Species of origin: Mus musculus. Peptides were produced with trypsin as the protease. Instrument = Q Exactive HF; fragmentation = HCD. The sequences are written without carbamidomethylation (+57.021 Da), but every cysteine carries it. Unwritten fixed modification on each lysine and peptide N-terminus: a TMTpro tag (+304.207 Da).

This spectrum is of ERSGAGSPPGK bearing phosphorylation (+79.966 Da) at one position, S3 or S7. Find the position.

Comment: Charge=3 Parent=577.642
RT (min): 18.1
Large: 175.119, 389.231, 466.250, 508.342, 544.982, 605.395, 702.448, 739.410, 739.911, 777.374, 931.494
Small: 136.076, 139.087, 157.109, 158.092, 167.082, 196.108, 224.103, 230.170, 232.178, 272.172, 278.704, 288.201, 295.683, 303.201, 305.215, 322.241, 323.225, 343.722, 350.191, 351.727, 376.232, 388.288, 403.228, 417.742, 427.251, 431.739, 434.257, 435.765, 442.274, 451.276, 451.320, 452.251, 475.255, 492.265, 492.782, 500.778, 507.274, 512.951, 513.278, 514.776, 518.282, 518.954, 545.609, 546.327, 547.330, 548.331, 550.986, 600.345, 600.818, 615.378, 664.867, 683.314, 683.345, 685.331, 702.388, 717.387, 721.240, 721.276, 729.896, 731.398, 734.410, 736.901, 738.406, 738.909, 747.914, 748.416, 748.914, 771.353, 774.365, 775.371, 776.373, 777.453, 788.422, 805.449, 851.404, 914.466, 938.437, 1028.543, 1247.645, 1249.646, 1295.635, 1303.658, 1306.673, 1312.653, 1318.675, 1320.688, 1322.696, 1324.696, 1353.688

Ion(s) b5++ at 403.228, b6++ at 431.739 and b5 at 805.449: match for S7, no match for S3. ERSGAGS(+79.97)PPGK, modified at S7.

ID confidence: 99%
Labelled peaks:
451.320	y1 +K
508.342	y2 +G
605.395	y3 +P
303.201	y3++
702.448	y4 +P
351.727	y4++
434.257	b1 +E
295.683	b2++ +R
734.410	b4 +SG
805.449	b5 +A
403.228	b5++
431.739	b6++ +G
600.345	y10-H3PO4++
717.387	b4-NH3
788.422	b5-NH3
931.494	b7-H3PO4
466.250	b7-H3PO4++
1028.543	b8-H3PO4
514.776	b8-H3PO4++
777.453	a5
544.982	parent-H3PO4+++
305.215	whole tag